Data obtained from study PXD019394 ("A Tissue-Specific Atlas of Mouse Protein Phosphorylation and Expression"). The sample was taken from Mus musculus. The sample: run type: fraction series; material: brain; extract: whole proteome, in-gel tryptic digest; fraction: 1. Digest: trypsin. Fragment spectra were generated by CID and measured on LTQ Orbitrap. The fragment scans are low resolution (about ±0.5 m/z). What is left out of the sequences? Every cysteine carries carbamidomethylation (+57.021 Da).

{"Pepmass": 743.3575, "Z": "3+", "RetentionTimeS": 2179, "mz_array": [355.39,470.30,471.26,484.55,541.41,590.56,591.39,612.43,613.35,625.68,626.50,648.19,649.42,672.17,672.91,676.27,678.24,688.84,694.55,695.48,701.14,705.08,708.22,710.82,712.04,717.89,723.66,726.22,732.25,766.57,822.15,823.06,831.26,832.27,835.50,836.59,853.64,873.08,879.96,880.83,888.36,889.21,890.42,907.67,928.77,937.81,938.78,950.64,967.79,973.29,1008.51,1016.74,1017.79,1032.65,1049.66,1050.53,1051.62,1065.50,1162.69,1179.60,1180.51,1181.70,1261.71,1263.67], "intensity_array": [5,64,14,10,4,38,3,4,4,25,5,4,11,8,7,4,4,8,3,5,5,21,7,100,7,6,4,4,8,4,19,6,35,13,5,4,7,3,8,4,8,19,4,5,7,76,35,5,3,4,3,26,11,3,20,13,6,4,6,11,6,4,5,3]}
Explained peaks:
- 470.30: y4+
- 484.55: y8++
- 1179.60: y10+
- 590.56: y10++
- 889.21: y16++
- 937.81: y17++
- 625.68: y17+++
- 973.29: y18++
- 649.42: y18+++
- 1016.74: y19++
- 766.57: b8+
- 853.64: b9+
- 1049.66: b11+
- 1261.71: b13+
- 835.50: b9-H2O+
- 831.26: b17-H3PO4++
- 710.82: prec-H3PO4+++
- 471.26: y4+ isotope
- 836.59: b9-H2O+ isotope
- 1050.53: b11+ isotope
- 1180.51: y10+ isotope
Matches:
1. VPSAPGQESPVPDTKST(+79.97)PPTR - possible, 40%
2. VPSAPGQESPVPDTKS(+79.97)TPPTR - possible, 40%
3. VPSAPGQESPVPDT(+79.97)KSTPPTR - unlikely, 15%
Source protein: Microtubule-associated protein 1A (Map1a, Q9QYR6)
Protein positions: 1781-1801
Organism: Mus musculus
Precursor neutral mass: 2227.051 Da